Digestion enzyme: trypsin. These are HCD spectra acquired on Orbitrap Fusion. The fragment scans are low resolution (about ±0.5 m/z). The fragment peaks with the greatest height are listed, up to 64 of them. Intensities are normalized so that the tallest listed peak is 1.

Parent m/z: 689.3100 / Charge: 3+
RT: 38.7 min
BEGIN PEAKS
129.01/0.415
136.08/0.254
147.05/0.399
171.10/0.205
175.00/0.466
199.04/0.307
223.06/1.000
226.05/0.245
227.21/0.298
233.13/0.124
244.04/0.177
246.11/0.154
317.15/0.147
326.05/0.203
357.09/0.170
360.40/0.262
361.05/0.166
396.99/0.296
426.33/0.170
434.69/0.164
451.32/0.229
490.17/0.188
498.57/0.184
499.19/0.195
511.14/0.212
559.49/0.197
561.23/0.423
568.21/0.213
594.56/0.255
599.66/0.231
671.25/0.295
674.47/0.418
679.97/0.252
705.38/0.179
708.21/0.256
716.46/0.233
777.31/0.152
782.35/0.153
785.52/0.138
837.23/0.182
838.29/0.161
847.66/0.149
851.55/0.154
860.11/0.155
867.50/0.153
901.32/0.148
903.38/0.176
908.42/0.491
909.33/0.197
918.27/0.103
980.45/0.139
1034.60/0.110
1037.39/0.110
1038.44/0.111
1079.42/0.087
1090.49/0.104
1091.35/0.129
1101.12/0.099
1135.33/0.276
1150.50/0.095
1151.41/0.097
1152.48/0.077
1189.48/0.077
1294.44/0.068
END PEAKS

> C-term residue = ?
K (lysine).

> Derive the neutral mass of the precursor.
Taking the proton mass 1.00728 off the m/z and then multiplying by 3 gives 2064.908 Da.

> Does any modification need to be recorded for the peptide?
No reportable modification.

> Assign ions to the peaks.
y1-H2O+ at 129.01 | Y immonium at 136.08 | y1+ at 147.05 | a2+ at 223.06 | b2-H2O+ at 233.13 | y2+ at 246.11 | y3+ at 317.15 | y5-H2O+ at 561.23 | b12++ at 679.97 | y6+ at 708.21 | y12++ at 716.46 | y7+ at 837.23 | y15++ at 860.11 | y16++ at 908.42 | y9+ at 1079.42 | y11+ at 1294.44

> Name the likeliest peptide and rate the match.
SYPGVMHNTNQEEMMAVK [99%]

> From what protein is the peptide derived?
palmitoyl-protein hydrolase (lypla2.L, A0A1L8HFY0), residues 204 to 221.

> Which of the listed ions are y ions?
y1, y2, y3, y6, y7, y9, y11, y12, y15 and y16.

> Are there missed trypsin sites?
No missed cleavages.

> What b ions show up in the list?
b12.